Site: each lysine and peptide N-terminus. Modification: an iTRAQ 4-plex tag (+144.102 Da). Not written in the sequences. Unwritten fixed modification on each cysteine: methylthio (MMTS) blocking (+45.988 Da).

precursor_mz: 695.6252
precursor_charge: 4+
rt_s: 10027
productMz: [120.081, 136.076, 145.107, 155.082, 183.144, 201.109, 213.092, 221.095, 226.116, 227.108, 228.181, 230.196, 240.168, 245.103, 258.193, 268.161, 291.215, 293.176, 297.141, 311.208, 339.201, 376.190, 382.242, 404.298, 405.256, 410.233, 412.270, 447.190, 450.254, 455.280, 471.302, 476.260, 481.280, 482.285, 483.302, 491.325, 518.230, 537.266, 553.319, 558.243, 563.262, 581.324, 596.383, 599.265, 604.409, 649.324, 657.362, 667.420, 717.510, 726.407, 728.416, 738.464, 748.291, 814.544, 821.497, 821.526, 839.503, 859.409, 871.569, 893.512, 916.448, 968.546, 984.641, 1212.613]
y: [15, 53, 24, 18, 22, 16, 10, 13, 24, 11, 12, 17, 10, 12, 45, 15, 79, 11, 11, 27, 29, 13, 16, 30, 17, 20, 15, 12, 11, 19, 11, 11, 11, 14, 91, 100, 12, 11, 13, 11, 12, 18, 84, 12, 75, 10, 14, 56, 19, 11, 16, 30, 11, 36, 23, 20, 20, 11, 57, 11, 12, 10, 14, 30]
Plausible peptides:
1. IPGAIAATEEDYGAEYLGPIISLK (firm)
Chemical formula: C122[13C]6H203N27[15N]2O39 | Precursor error: -7.8 ppm | Bonds covered: 16 of 23 | Protein: Gamma-glutamyl phosphate reductase (proA, A0A2W1KJN2) | Position in protein: 299-322
Ions assigned: immonium Y = 136.08, cleaved tag = 145.11, int PG = 155.08, int PGA = 226.12, a1 = 230.20, b1 = 258.19, int LGP = 268.16, y1 = 291.22, int PGAI = 339.20, y2 = 404.30, b3 = 412.27, b4 = 483.30, y3 = 491.33, b5 = 596.38, y4 = 604.41, b6 = 667.42, b7 = 738.46, y6 = 814.54, b8-H2O = 821.50, b8 = 839.50, y7 = 871.57, b9 = 968.55, y8 = 984.64, b11 = 1212.61

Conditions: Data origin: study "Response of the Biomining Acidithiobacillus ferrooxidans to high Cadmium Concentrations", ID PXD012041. Origin (species): Acidithiobacillus ferrooxidans ATCC 53993. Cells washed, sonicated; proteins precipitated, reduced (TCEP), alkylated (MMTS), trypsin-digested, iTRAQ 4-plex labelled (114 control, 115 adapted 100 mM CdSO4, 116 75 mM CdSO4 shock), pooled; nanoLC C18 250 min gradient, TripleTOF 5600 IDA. Sample details: strain: ATCC 53993; material: cells; itraq mix: control (114), adapted to 100 mM CdSO4 (115), 60 min shock in 75 mM CdSO4 (116). Proteins were subjected to digestion with trypsin. The experiment used TripleTOF 5600 as its mass spectrometer.